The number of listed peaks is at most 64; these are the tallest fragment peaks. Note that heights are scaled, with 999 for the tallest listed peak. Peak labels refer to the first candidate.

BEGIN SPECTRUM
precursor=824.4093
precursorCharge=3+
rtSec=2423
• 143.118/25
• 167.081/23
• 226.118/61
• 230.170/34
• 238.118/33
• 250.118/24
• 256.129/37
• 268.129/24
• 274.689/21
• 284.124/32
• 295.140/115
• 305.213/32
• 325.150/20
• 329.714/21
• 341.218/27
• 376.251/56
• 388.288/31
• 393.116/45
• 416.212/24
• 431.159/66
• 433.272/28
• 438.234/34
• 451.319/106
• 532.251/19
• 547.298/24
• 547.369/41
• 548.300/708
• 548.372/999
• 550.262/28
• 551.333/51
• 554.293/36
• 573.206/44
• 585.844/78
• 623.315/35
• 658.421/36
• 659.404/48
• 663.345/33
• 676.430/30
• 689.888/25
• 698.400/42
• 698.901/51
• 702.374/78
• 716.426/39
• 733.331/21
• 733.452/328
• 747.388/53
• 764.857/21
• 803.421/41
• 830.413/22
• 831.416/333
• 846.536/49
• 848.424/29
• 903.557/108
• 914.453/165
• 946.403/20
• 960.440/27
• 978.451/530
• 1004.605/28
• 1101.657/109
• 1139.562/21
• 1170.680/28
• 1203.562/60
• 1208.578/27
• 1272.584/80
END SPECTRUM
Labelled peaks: 226.118 -> PQ internal, 238.118 -> PTG-H2O internal, 256.129 -> PTG internal, 274.689 -> y2++, 284.124 -> PGE internal, 305.213 -> cleaved tag, 376.251 -> b1+, 393.116 -> PQS(ph) internal, 431.159 -> PGEM(ox) internal, 433.272 -> b2+, 451.319 -> y1+, 548.300 -> b3+, 548.372 -> y2+, 551.333 -> y8++, 554.293 -> PTGLGQ internal, 585.844 -> y9-H3PO4++, 658.421 -> y3-H2O+, 659.404 -> y3-NH3+, 676.430 -> y3+, 698.400 -> y11-H3PO4++, 698.901 -> y11-H3PO4++ iso1, 702.374 -> b5+, 716.426 -> y4-NH3+, 733.452 -> y4+, 747.388 -> y11++, 803.421 -> a6+, 831.416 -> b6+, 846.536 -> y5+, 903.557 -> y6+, 914.453 -> b7-CH4SO+, 960.440 -> b7-H2O+, 978.451 -> b7+, 1004.605 -> y7+, 1101.657 -> y8+, 1139.562 -> b9-CH4SO+, 1170.680 -> y9-H3PO4+, 1203.562 -> b9+, 1272.584 -> b10-H3PO4+
Putative IDs:
1. (tmtpro)-AGDPGEM(ox)PQS(ph)PTGLGQPK(tmtpro) (prob. 0.99)
PTMs: a TMTpro tag on the N-terminus, oxidation on M7, phosphorylation on S10 and a TMTpro tag on K18
Theoretical neutral mass: 2470.2060 Da
Bonds covered: 15 of 17
Source protein: Bromodomain adjacent to zinc finger domain protein 2A (BAZ2A, Q9UIF9)
Neutral mass: 2470.206 Da

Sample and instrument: The sample derives from Homo sapiens. The sample: run type: fraction series; extract: Fe-NTA phosphopeptide enrichment; fraction: 14. Peptides were produced with trypsin as the protease. MS instrument: Orbitrap Ascend | fragmentation: HCD.